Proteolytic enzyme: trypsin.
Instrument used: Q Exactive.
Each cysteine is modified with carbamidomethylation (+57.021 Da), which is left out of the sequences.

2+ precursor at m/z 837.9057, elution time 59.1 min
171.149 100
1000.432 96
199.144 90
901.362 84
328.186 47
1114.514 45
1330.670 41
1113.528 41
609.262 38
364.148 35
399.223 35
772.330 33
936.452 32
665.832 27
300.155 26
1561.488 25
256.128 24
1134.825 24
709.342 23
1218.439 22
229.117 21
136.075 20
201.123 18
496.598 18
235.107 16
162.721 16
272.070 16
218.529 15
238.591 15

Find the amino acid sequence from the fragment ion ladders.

The precursor m/z of 837.9057 at charge 2+ translates to a neutral mass of 1673.797 Da.

From a start of water plus a proton (19.018), the y ions read from the C-terminal end:
y 609.262: +590.244 = an unassigned stretch
y 772.330: +163.068 = Y
y 901.362: +129.032 = E
y 1000.432: +99.070 = V
y 1113.528: +113.096 = L/I
MH+ exceeds the last y ion by 561.28, corresponding to an unassigned stretch

Beginning at a proton (1.007), read the b ions from the N-terminus:
b2 199.144: +198.137 = tentatively V + V
b3 328.186: +129.042 = E
b4 399.223: +71.037 = A

Joining the ladders at b 399.223 and y 1113.528: 163.06 = Y

Result: <198.137>EAYLVEY<590.244>, incomplete where a mass is shown. Read L as L or I.

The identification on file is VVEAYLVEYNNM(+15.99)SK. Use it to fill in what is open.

198.137 Da is VV, whose residues add up to 198.137.
590.244 Da is NNM(+15.99)SK, whose residues add up to 590.248.
The whole peptide comes to 1673.797 Da, against 1673.797 measured.

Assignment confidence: 99%
Matched peaks:
m/z 136.08: Y immonium
m/z 171.15: a2+
m/z 199.14: b2+
m/z 201.12: int(VE-CO)
m/z 229.12: int(VE)
m/z 235.11: int(AY)
m/z 300.16: int(VEA)
m/z 328.19: b3+
m/z 364.15: y3-NH3+
m/z 399.22: b4+
m/z 609.26: y5+
m/z 772.33: y6+
m/z 901.36: y7+
m/z 1000.43: y8+
m/z 1113.53: y9+